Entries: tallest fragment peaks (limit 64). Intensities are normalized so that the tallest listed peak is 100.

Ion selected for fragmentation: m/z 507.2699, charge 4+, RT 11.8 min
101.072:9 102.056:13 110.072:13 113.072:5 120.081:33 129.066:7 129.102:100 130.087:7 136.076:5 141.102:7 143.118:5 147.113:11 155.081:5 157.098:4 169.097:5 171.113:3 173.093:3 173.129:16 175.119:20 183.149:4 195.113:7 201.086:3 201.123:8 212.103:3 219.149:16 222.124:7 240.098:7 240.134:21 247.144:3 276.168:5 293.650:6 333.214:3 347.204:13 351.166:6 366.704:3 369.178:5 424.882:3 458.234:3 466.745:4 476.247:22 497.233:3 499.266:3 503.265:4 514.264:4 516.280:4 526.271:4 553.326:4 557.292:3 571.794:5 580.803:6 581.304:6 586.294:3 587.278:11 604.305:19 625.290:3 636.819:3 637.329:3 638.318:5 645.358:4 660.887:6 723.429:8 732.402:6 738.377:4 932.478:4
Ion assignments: 175.12 (y1 +R); 276.17 (y2 +T); 347.20 (y3 +A); 476.25 (y4 +E); 604.31 (y5 +Q); 732.40 (y6 +K); 366.70 (y6²⁺); 932.48 (y8 +AE); 466.75 (y8²⁺); 516.28 (y9²⁺ +V); 580.80 (y10²⁺ +E); 240.13 (b2 +(pyro)-QK); 369.18 (b3 +E); 497.23 (b4 +Q); 625.29 (b5 +Q); 738.38 (b6 +L); 458.23 (y4-H2O); 586.29 (y5-H2O); 587.28 (y5-NH3); 293.65 (y5-H2O²⁺); 571.79 (y10-H2O²⁺); 222.12 (b2-H2O); 351.17 (b3-H2O); 514.26 (KEQQ internal); 101.07 (imm Q); 102.06 (imm E); 581.30 (y10²⁺+i)
Best hit: (pyro)-QKEQQLKEVAEKQEATR
How sure: 99%
Modifications: cyclisation to pyroglutamate on the N-terminus
Molecular formula: C85H144N26O31
Theoretical neutral mass: 2025.0491 Da
Source protein: Nuclear mitotic apparatus protein 1 (NUMA1, Q14980)
Order not shown by the fragments: Q1-K2, A10-E11

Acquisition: Source species: Homo sapiens. The study maps proteome changes in primary human peripheral blood mononuclear cells upon inflammatory stimulation and the counter-regulation by dexamethasone. This dataset holds the nuclear protein fraction of inflammation-stimulated cells from three donors, each split into four parts measured in duplicate. Conditions of this sample: material: peripheral blood mononuclear cells; treatment: inflammatory stimulation; extract: nuclear proteins; method: Q Exactive LC-MS/MS. Enzyme: trypsin. Fragmentation by HCD.